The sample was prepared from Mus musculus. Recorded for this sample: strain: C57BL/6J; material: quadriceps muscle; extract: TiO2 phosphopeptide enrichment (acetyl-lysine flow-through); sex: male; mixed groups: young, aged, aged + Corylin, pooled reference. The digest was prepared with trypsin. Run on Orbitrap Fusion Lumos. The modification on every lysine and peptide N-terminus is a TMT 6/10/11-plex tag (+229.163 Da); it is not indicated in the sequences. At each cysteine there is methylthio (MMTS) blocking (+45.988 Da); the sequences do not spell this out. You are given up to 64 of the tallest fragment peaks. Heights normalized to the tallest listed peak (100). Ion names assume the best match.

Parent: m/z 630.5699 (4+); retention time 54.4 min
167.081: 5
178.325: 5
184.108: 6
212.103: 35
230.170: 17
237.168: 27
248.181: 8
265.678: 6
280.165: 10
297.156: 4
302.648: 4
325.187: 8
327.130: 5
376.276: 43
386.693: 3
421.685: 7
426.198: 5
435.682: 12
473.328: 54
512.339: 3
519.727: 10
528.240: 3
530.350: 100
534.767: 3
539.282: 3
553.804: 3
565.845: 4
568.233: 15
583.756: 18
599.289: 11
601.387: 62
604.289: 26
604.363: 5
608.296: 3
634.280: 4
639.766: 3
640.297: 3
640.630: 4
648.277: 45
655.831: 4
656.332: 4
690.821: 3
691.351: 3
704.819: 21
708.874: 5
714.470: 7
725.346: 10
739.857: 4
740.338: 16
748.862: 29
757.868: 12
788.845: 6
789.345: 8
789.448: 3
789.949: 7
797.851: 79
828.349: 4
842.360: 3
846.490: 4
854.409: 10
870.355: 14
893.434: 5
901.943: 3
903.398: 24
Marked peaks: 376.276 [y1], 473.328 [y2], 237.168 [y2²⁺], 530.350 [y3], 265.678 [y3²⁺], 601.387 [y4], 714.470 [y5], 870.355 [b5], 435.682 [b5²⁺], 519.727 [b7²⁺], 583.756 [b8²⁺], 648.277 [b9²⁺], 704.819 [b10²⁺], 740.338 [b11²⁺], 797.851 [b12²⁺], 903.398 [b14²⁺], 512.339 [y3-H2O], 604.289 [b3-H3PO4], 302.648 [b3-H3PO4²⁺], 386.693 [b5-H3PO4²⁺], 534.767 [b8-H3PO4²⁺], 599.289 [b9-H3PO4²⁺], 639.766 [b9-NH3²⁺], 655.831 [b10-H3PO4²⁺], 691.351 [b11-H3PO4²⁺], 748.862 [b12-H3PO4²⁺], 788.845 [b12-H2O²⁺], 789.345 [b12-NH3²⁺], 854.409 [b14-H3PO4²⁺], 842.360 [a5], 184.108 [int. PN-CO], 212.103 [int. PN], 297.156 [int. PAQ], 325.187 [int. PNL], 327.130 [int. DPN], 426.198 [int. PAQE], 539.282 [int. PAQEL], 230.170 [intact tag], 656.332 [b10-H3PO4²⁺+i]
Shortlist: {"RCS[+79.9663]PAPAQELADPNLAGPK": "99%"}
Chemical formula: C99[13C]8H178N27[15N]2O34PS2; Theoretical neutral mass: 2518.2479 Da; Precursor mass error: +1.0 ppm; Intensity explained: 84%; From protein: Unconventional myosin-XVIIIa (Myo18a, A0A4Y5WWJ7); Location: 233-251; Protein's organism: Mus musculus; Residues the ladder does not order: R1-A5, P6-A7, P13-N14